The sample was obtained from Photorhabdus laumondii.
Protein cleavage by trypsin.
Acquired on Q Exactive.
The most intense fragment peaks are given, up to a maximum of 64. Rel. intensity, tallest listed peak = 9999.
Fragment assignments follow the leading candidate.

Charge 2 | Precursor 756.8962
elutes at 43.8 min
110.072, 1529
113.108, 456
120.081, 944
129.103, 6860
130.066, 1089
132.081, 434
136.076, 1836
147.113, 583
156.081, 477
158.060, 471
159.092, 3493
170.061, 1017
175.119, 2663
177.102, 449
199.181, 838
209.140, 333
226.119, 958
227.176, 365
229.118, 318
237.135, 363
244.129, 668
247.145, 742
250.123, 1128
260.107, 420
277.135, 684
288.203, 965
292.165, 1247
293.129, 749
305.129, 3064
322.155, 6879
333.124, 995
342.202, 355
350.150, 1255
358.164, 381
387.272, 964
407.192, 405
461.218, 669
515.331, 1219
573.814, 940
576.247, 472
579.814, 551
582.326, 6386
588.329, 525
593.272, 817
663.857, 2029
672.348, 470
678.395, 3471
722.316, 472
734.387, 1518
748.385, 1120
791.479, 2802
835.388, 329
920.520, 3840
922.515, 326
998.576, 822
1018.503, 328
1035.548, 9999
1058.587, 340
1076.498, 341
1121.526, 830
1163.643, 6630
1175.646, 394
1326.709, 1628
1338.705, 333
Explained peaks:
175.119: y1
288.203: y2
387.272: y3
515.331: y4
678.395: y5
791.479: y6
920.520: y7
1035.548: y8
1163.643: y9
582.326: y9(2+)
1326.709: y10
663.857: y10(2+)
350.150: b2
593.272: b4
722.316: b5
573.814: y9-NH3(2+)
461.218: b3-NH3
576.247: b4-NH3
322.155: a2
748.385: p-NH3(2+)
244.129: internal KD
292.165: internal YK
358.164: internal DEL
407.192: internal YKD
136.076: immonium Y
159.092: immonium W
Possible identities: {"WYKDELYQVIR": "99%"}
Mods: none | Formula: C72H105N17O19 | Monoisotopic mass: 1511.7773 Da | Matched intensity: 66% | Bond coverage: 10 of 10 | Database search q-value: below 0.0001 | Protein: Isoleucine--tRNA ligase (ileS, Q7N8X2) | Protein's organism: Photorhabdus laumondii | Observed mass: 1511.778 Da | Residues the ladder does not order: none